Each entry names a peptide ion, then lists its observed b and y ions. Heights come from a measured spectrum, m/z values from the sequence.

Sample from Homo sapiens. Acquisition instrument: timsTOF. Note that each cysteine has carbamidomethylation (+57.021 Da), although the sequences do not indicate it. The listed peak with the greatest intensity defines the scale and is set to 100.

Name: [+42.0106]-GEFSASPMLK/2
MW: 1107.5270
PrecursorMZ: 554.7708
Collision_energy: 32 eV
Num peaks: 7
260.1969 55 y2
463.1823 100 b4
534.2195 24 b5
575.3221 57 y5
646.3593 78 y6
849.3447 42 b8
962.4288 7 b9

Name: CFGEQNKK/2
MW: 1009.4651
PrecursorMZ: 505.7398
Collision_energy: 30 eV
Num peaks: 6
308.1064 52 b2
517.3093 73 y4
646.3519 53 y5
703.3734 100 y6
736.2719 99 b6
850.4418 77 y7

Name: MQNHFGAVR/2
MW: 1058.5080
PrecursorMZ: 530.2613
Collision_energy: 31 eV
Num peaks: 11
260.1064 26 b2
345.2245 17 y3
374.1493 17 b3
402.2459 71 y4
511.2082 24 b4
549.3143 100 y5
658.2766 17 b5
686.3733 23 y6
786.3351 22 b7
800.4162 25 y7
928.4748 10 y8

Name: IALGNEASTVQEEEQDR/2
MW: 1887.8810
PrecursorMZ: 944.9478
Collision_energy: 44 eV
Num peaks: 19
290.1459 66 y2
418.2045 68 y3
469.2769 32 b5
547.2471 72 y4
598.3195 39 b6
669.3566 31 b7
676.2897 47 y5
756.3887 17 b8
805.3323 18 y6
933.3908 100 y7
956.5048 20 b10
1032.4592 39 y8
1084.5634 40 b11
1133.5070 36 y9
1213.6060 38 b12
1220.5389 49 y10
1291.5760 14 y11
1420.6187 26 y12
1591.6831 14 y14

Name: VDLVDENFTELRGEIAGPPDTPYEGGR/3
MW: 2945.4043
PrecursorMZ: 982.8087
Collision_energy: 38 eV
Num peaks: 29
328.1867 27 b3
390.1878 61 y7^2+
427.2551 100 b4
542.2820 62 b5
544.7540 36 y10^2+
573.2647 57 y11^2+
608.7833 57 y12^2+
665.3253 41 y13^2+
671.3246 50 b6
678.3206 28 y6
744.8701 39 b13^2+
758.3574 43 y15^2+
779.3682 19 y7
809.3914 51 b14^2+
865.9334 44 b15^2+
892.9500 32 y17^2+
894.3952 48 y8
901.4520 54 b16^2+
929.9627 13 b17^2+
991.4479 54 y9
1007.9951 43 y19^2+
1033.4836 39 b9
1088.5007 15 y10
1138.5508 35 y21^2+
1145.5222 34 y11
1203.0720 32 y22^2+
1216.5593 16 y12
1260.5854 91 y23^2+
1310.1198 44 y24^2+

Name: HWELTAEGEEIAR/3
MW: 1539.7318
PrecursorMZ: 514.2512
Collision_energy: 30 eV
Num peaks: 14
246.1561 43 y2
324.1455 73 b2
359.2401 54 y3
453.1881 71 b3
488.2827 34 y4
566.2722 88 b4
617.3253 100 y5
667.3198 73 b5
674.3468 44 y6
738.3569 99 b6
803.3893 18 y7
874.4265 43 y8
924.4210 39 b8
1053.4636 37 b9

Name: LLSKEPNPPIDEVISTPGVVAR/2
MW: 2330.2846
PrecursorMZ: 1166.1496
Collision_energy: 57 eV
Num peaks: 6
442.3024 39 b4
571.3450 48 b5
668.3978 45 b6
782.4407 34 b7
879.4935 100 b8
899.5309 73 y9